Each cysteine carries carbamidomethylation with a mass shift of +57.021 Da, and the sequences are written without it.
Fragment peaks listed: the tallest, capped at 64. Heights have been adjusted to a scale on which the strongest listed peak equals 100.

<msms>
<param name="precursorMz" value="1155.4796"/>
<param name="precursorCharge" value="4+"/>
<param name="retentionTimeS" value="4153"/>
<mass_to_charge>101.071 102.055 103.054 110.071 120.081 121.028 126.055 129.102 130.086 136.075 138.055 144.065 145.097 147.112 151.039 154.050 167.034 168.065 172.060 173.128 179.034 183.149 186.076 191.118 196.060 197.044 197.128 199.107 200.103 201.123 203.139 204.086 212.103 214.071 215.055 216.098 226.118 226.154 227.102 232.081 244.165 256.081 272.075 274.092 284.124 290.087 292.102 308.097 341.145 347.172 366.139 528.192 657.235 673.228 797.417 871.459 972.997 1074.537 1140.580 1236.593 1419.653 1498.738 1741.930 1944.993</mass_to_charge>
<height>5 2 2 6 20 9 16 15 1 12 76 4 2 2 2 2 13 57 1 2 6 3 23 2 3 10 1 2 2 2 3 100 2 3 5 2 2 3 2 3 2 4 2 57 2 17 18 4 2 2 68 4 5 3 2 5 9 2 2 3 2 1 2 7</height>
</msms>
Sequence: GLGFN[Glycan:HexNAc5Hex6NeuAc2NeuGc1]LTELAEAEIHK
How sure: very likely, 90%
Alternatives: nothing close
Formula: C187H300N28O105
Calculated monoisotopic mass: 4617.8996 Da
Precursor error: -2.2 ppm
Matched intensity: 78%
Backbone bonds with an ion: 3 of 15
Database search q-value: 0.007
Source protein: Alpha-1-antiproteinase (SERPINA1, P34955)
Residues: 101-116
Protein's organism: Bos taurus
Observed mass: 4617.889 Da
Stretches of unproven order: G1-L6, T7-L9, A10-H15
Labelled peaks:
147.112: y1
797.417: y7
1140.580: y10
129.102: y1-H2O
130.086: y1-NH3
138.055: HexNAc fragment oxonium
144.065: HexNAc fragment oxonium
168.065: HexNAc-2H2O oxonium
186.076: HexNAc-H2O oxonium
204.086: HexNAc oxonium
274.092: NeuAc-H2O oxonium
290.087: NeuGc-H2O oxonium
292.102: NeuAc oxonium
308.097: NeuGc oxonium
366.139: HexHexNAc oxonium
528.192: Hex2HexNAc oxonium
657.235: HexHexNAcNeuAc oxonium
871.459: Y0++
972.997: Y1++
1074.537: Y2++
1236.593: Y4++
1741.930: Y0
1944.993: Y1
102.055: E immonium
110.071: H immonium
120.081: F immonium

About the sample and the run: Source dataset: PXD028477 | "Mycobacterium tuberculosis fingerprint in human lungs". The study's record names Homo sapiens and Mycobacterium tuberculosis H37Rv. Experimental condition: material: exhaled breath condensate; extract: total protein, trypsin digest. Enzyme: trypsin. Which instrument? Q Exactive HF-X.